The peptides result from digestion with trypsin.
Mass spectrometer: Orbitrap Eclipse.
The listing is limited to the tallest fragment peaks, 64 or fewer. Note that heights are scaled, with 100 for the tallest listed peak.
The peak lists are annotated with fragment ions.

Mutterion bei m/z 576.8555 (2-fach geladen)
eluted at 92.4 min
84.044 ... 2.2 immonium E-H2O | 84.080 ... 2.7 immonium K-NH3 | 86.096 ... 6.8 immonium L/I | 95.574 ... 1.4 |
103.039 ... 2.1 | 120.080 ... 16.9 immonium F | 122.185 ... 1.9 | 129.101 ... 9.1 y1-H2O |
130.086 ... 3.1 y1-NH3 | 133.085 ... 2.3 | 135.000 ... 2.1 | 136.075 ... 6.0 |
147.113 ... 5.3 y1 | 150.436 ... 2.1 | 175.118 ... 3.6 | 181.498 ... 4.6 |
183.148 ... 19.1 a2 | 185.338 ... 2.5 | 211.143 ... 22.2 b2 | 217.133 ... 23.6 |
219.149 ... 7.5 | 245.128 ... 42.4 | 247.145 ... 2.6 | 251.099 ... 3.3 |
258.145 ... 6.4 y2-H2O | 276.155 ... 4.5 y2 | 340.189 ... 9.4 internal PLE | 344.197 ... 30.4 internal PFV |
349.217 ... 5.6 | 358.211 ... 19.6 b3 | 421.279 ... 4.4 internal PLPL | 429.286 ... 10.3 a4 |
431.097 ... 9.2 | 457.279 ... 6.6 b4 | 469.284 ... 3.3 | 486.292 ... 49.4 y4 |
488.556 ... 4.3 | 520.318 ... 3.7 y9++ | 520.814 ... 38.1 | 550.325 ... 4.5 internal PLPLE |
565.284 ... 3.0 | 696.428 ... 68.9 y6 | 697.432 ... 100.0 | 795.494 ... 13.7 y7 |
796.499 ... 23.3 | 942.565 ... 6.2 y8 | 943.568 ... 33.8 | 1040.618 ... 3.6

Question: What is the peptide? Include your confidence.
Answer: LPFVPLPLEK - secure

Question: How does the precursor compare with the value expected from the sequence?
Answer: The theoretical m/z is 576.8550, which gives an error of +0.9 ppm.

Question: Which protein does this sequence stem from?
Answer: 4-hydroxy-tetrahydrodipicolinate synthase (KIW84_033796, A0A9D4Y2C1, Pisum sativum), residues 320 to 329.